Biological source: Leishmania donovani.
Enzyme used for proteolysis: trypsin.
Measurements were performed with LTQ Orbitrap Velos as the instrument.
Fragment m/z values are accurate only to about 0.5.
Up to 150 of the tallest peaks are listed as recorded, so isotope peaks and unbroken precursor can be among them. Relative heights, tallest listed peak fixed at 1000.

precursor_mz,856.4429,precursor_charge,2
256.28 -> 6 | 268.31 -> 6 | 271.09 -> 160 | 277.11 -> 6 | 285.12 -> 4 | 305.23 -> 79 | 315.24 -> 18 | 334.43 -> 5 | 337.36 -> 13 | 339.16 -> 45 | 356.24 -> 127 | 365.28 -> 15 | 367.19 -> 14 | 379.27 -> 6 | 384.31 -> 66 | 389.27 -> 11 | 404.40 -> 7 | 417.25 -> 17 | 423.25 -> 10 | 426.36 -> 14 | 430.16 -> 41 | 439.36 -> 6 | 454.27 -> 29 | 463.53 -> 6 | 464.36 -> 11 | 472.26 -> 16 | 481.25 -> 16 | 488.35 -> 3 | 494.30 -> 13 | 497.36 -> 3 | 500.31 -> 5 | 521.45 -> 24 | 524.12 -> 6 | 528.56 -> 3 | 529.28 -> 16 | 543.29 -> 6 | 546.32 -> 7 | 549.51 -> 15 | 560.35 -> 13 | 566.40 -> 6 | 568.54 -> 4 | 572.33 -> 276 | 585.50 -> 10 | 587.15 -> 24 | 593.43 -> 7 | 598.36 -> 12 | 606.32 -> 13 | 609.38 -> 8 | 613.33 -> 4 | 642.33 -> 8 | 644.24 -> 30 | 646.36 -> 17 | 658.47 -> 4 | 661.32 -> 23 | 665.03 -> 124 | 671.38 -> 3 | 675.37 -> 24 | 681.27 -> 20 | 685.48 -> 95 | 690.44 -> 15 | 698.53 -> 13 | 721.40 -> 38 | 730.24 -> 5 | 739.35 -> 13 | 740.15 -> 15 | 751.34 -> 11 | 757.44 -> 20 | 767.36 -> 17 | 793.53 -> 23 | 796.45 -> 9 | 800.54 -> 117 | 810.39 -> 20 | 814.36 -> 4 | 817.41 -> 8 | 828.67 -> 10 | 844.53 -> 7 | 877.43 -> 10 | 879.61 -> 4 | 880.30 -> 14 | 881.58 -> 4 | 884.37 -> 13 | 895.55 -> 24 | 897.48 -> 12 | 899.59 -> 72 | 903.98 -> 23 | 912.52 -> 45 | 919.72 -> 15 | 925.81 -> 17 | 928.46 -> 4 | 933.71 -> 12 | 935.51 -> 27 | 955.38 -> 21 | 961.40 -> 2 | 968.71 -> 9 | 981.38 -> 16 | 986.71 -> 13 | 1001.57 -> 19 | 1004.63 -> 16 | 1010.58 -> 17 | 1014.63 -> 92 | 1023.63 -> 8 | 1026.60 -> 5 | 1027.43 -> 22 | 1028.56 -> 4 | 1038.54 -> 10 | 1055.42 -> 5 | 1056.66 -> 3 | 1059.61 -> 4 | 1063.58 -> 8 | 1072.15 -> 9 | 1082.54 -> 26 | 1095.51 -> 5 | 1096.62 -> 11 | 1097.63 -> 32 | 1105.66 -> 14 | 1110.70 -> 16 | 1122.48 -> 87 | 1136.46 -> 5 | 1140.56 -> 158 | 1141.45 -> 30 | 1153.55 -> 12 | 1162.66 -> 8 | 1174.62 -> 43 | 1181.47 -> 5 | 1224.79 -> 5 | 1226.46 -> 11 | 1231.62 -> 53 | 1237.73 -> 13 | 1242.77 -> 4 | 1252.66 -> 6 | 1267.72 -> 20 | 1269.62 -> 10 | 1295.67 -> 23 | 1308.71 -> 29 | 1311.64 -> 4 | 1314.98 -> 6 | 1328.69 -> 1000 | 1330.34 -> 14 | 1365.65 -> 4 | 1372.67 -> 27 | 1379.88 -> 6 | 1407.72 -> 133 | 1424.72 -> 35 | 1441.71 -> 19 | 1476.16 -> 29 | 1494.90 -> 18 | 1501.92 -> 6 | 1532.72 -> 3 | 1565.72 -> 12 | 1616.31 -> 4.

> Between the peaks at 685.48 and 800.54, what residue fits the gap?
The residue mass of aspartate (D) is 115.03, which matches the gap of 115.06.

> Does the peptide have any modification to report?
Yes, specifically carbamidomethylation on C7.

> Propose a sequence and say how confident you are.
#1 GVNLPGC[+57.0215]DVDLPAVSAK | almost certain

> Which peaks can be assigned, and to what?
305.23 [y3] | 572.33 [y6] | 685.48 [y7] | 800.54 [y8] | 899.59 [y9] | 1014.63 [y10] | 1174.62 [y11] | 1231.62 [y12] | 1328.69 [y13] | 665.03 [y13^2] | 721.40 [y14^2] | 271.09 [b3] | 384.31 [b4] | 912.52 [b9] | 1027.43 [b10] | 1140.56 [b11] | 1308.71 [b13] | 1407.72 [b14] | 1424.72 [y14-NH3] | 521.45 [b6-NH3] | 895.55 [b9-NH3] | 1122.48 [b11-H2O] | 356.24 [a4] | 1028.56 [b10 M+1] | 1141.45 [b11 M+1]

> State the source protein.
Pyruvate kinase (CGC21_5625, E9BT59), residues 185 to 201; the same sequence is also encoded elsewhere (other genes: 6).

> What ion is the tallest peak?
m/z 1328.69 is due to y13, that is, the last 13 residues (PGCDVDLPAVSAK), charge 1+.